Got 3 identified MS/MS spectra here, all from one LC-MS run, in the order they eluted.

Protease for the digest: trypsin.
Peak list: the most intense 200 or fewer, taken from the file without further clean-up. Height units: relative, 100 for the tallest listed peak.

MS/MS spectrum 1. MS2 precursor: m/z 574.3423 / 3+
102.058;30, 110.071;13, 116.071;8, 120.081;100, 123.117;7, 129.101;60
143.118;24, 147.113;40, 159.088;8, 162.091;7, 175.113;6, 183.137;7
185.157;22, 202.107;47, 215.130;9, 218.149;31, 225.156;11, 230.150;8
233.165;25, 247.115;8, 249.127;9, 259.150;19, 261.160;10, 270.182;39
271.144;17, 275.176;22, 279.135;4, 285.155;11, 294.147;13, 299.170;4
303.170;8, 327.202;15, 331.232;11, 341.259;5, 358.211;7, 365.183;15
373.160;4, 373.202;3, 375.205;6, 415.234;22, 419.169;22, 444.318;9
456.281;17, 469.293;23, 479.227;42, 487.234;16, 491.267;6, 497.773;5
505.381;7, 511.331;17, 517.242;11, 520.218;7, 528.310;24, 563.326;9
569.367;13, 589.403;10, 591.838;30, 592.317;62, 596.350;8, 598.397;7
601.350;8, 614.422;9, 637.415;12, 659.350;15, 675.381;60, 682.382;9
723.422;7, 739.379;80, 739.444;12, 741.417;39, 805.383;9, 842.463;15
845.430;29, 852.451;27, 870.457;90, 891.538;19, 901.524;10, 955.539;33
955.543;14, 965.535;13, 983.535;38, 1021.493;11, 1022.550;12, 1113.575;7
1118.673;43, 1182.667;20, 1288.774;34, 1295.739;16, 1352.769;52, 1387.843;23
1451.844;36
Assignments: 147.113 -> y1 +K, 218.149 -> y2 +A, 331.232 -> y3 +L, 444.318 -> y4 +L, 614.422 -> y6 +GI, 955.539 -> y9 +GHM(+15.99), 563.326 -> y11++ +GI, 1182.667 -> y12 +G, 591.838 -> y12++, 1295.739 -> y13 +I, 1352.769 -> y14 +G, 1451.844 -> y15 +V, 270.182 -> b3 +VGI, 891.538 -> y9-CH4SO, 1118.673 -> y12-CH4SO, 1288.774 -> y14-CH4SO, 1387.843 -> y15-CH4SO, 129.101 -> a2, 285.155 -> internal-GIGG, 327.202 -> internal-GIVG, 110.071 -> H immonium
Best hit: VGIVGIGGIGHM(+15.99)GILLAK, 0.99
Chemical formula: C78H137N21O20S | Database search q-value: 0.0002

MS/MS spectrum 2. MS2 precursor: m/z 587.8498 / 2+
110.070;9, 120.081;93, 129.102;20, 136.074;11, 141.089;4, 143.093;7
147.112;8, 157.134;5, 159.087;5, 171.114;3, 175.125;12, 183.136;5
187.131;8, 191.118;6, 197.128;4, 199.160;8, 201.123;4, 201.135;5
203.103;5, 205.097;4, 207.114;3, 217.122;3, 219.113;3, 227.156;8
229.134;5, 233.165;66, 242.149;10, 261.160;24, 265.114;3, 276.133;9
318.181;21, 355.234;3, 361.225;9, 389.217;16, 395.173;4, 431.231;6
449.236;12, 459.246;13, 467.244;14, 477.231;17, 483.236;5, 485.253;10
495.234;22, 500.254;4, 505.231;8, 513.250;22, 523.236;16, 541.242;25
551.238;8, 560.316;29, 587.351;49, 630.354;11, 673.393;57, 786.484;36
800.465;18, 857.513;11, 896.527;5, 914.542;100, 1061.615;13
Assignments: 560.316 -> y5, 673.393 -> y6 +L, 786.484 -> y7 +I, 857.513 -> y8 +A, 914.542 -> y9 +G, 1061.615 -> y10 +F, 261.160 -> b2 +LF, 318.181 -> b3 +G, 389.217 -> b4 +A, 896.527 -> y9-H2O, 233.165 -> a2, 361.225 -> a4, 171.114 -> internal-GL, 205.097 -> internal-FG, 242.149 -> internal-GAI, 276.133 -> internal-FGA, 355.234 -> internal-GAIL, 120.081 -> F immonium
Best hit: LFGAILTGLNR, 0.95
Chemical formula: C54H91N15O14 | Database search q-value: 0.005

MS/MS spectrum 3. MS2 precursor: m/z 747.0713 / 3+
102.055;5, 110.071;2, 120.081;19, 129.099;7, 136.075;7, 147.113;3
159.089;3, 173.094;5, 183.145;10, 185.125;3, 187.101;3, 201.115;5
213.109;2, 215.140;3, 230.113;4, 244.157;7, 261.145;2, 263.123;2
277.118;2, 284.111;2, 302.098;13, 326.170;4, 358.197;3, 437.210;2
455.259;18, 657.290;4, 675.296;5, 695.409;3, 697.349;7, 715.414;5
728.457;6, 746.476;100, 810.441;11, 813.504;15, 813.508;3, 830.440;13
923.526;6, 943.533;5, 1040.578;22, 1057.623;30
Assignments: 147.113 -> y1 +K, 455.259 -> y4 +PNP, 715.414 -> y6 +FI, 830.440 -> y7 +D, 943.533 -> y8 +I, 1040.578 -> y9 +P, 697.349 -> b6, 810.441 -> b7 +L, 923.526 -> b8 +L, 326.170 -> internal-PID, 102.055 -> E immonium, 120.081 -> F immonium
Best hit: DIKPENLLFEPIDFIPNPK, 0.99
Chemical formula: C106H163N23O30 | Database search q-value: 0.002